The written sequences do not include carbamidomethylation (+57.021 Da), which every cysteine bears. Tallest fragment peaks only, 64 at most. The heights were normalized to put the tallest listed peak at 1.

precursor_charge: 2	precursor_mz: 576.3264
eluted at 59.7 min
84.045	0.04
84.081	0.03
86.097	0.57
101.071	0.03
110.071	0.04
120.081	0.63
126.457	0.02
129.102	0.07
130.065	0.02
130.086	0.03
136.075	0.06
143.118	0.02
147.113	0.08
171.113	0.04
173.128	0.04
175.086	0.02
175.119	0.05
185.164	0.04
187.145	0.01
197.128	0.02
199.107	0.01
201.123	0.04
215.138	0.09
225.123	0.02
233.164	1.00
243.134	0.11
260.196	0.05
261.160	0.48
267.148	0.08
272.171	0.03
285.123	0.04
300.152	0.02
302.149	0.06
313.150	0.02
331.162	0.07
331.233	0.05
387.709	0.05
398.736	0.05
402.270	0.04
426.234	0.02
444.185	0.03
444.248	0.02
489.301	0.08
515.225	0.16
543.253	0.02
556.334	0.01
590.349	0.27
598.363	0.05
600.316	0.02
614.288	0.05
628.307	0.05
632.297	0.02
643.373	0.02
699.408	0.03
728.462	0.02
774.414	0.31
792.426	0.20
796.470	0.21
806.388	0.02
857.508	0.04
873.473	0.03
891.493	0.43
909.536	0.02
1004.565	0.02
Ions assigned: 147.113 y1; 260.196 y2; 331.233 y3; 402.270 y4; 489.301 y5; 590.349 y6; 792.426 y7; 891.493 y8; 261.160 b2; 129.102 y1-H2O; 130.086 y1-NH3; 774.414 y7-H2O; 387.709 y7-H2O^2; 873.473 y8-H2O; 233.164 a2; 302.149 internal-VW[+15.9949]; 331.162 internal-TSAA; 84.081 K-NH3 immonium; 86.097 L/I immonium; 120.081 F immonium
Putative peptide: FIVW[+15.9949]TSAAIK
Match confidence: 90%
Next best: none
PTMs: oxidation on W4
Formula: C56H86N12O14
Calculated monoisotopic mass: 1150.6386 Da
Precursor mass error: -0.3 ppm
Protein match: Large ribosomal subunit protein uL4 C-terminal domain-containing protein (SMACR_02606, A0A8S9A057)
Location: 252-261
Measured neutral mass: 1150.638 Da
Order not fixed by the main ion series: F1-I2

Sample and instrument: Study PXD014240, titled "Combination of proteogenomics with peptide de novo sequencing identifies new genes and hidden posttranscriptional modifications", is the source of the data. Organism(s): Sordaria macrospora. Sample conditions: strain: R19027 (wild type); genotype: wild type; genome: PRJNA391581; material: mycelium; time: 7 days; medium: BMM liquid medium; method: trypsin digestion, pH 8. The proteins were cleaved with trypsin.